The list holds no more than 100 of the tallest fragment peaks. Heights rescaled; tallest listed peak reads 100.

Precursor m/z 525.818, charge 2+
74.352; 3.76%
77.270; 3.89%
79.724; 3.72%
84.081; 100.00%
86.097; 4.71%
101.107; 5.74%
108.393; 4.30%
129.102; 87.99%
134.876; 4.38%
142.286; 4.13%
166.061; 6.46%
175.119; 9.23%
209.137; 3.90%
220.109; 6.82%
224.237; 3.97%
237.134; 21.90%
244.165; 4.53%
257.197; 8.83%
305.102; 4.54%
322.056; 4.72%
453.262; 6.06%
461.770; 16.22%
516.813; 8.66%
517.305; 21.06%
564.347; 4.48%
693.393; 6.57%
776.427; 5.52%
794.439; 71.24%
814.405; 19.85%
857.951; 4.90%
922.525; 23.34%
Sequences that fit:
  KKTEIIYR (99%)
Monoisotopic mass: 1049.6233 Da
Protein match: ADP/ATP translocase (PSYICH_LOCUS1589, A0A9P0G7R3)
Location: 246-253
Order not fixed by the main ion series: I5-Y7
Peak identities: 84.081 immonium K-17, 86.097 immonium L/I, 101.107 a1, 175.119 y1, 257.197 b2, 453.262 y7-17^2, 461.770 y7^2, 516.813 precursor-18^2, 517.305 precursor-17^2, 564.347 y4, 693.393 y5, 776.427 y6-18, 794.439 y6, 922.525 y7

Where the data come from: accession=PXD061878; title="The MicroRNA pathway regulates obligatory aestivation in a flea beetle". Organism: Psylliodes chrysocephalus. The peptides result from digestion with trypsin. Fragmentation: HCD; instrument: Q Exactive.